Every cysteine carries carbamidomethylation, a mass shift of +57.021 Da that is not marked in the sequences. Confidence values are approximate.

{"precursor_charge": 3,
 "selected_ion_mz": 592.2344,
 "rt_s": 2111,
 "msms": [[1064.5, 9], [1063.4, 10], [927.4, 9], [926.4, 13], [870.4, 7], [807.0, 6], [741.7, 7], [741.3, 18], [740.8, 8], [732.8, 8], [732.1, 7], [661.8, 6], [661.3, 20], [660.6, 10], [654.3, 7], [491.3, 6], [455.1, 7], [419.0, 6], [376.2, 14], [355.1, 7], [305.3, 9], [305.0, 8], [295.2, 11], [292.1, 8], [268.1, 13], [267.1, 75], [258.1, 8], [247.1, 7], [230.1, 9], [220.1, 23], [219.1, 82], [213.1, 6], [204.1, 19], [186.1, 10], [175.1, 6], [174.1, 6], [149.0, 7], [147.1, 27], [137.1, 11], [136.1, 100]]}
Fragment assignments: 136.1: Y immonium | 147.1: y1 | 186.1: y2-H2O | 204.1: y2 | 267.1: a2 | 295.2: b2 | 305.3: y3 | 376.2: y4 | 455.1: b3 | 491.3: y5 | 654.3: y6 | 661.3: y12^2 | 740.8: y13^2 | 926.4: y9 | 927.4: y9+i | 1063.4: y10
Interpretation: YMCPCHGSQYDATGK
ID confidence: 99%
Modified residues: only the fixed ones
Chemical formula: C73H107N21O25S3
Calculated mass: 1773.6909 Da
Precursor error: -5.4 ppm
Matched intensity: 55%
Bond coverage: 10 of 14
From protein: plastoquinol--plastocyanin reductase (AB1Y20_010251, A0AB34K3G1)
Location: 160-174
Residues whose order the peaks leave open: Y1-M2, P4-C5, G7-Q9

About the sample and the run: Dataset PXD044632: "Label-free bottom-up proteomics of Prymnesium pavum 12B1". Material from Prymnesium parvum was analysed. Experimental condition: strain: 12B1; material: lyophilized cell pellet; extract: tryptic peptides (urea/SDS lysate). Digestion protease: trypsin. These are HCD spectra acquired on Orbitrap Fusion. Fragments were measured at unit resolution, so match them within 0.5 m/z.